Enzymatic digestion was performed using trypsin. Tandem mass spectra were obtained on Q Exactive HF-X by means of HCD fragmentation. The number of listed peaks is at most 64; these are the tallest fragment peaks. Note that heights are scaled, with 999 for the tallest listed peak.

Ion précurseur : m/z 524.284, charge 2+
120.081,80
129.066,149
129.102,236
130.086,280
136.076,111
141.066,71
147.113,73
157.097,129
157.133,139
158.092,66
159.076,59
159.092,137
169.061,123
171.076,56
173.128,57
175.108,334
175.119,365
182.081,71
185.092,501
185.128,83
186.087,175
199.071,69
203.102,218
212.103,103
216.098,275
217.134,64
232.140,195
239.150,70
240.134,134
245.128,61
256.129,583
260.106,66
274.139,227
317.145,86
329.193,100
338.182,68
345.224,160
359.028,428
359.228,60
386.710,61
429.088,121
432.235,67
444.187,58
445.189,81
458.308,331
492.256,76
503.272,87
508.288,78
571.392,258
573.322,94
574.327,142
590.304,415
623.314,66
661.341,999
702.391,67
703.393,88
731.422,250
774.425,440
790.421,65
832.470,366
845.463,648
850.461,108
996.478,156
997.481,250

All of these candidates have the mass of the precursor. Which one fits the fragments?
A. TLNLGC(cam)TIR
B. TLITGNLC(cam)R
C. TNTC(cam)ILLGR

Candidate C: TNTC(cam)ILLGR. Looking at matched b and y ions, we get 1 for A, 1 for B and 9 for C.

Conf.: 99%
Marked peaks:
y1+: 175.119
y2+: 232.140
y3+: 345.224
y4+: 458.308
y5+: 571.392
y6+: 731.422
y7+: 832.470
b2+: 216.098
b3+: 317.145
y1-NH3+: 158.092
b2-NH3+: 199.071
Looks chimeric with: GQMQKPFEDAVYR, 3+, precursor 523.59. Ions: b2+ 186.087, y2+ 338.182, b4+ 445.189, y4+ 508.288, y5+ 623.314, y8+ 996.478